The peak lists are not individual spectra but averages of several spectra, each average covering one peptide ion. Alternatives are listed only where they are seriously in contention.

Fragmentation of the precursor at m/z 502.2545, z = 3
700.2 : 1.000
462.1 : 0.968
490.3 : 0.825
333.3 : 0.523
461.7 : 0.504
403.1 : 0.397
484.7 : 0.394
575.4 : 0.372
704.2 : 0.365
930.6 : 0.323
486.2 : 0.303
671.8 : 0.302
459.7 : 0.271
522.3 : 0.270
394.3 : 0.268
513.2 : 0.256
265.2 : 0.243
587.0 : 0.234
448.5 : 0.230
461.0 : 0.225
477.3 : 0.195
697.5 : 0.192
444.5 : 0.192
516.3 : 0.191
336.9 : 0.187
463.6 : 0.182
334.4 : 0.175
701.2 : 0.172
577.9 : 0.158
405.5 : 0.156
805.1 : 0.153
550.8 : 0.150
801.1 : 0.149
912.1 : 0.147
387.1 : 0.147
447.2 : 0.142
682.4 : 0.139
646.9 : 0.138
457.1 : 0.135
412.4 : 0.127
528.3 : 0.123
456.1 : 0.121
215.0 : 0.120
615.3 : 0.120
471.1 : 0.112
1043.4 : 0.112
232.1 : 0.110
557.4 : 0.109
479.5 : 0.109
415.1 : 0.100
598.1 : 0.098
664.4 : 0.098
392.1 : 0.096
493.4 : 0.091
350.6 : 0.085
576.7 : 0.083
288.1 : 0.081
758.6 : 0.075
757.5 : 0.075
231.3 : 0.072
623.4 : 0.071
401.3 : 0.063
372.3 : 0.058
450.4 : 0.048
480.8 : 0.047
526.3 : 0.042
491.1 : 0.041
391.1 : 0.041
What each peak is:
215.0	y2-NH3+
232.1	y2+
288.1	y5++
333.3	y3+
350.6	b7++
387.1	b4+
401.3	b8++
403.1	y7++
459.7	y8++
462.1	y4+
516.3	b5+
522.3	b10++
575.4	y5+
577.9	b11-H2O++
700.2	b7+
701.2	b7+ 13C
704.2	y6+
930.6	b9+
1043.4	b10+
Interpretation: GSLEEALTELETGR
ID confidence: 0.99
Alternatives: none found
Chemical formula: C62H105N17O26 | Calculated mass: 1503.7417 Da | Share of listed intensity explained: 41% | Backbone bonds with an ion: 9 of 13

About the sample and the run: organism=Escherichia coli. Dissociation method: CID. The fragment scans are low resolution (about ±0.5 m/z).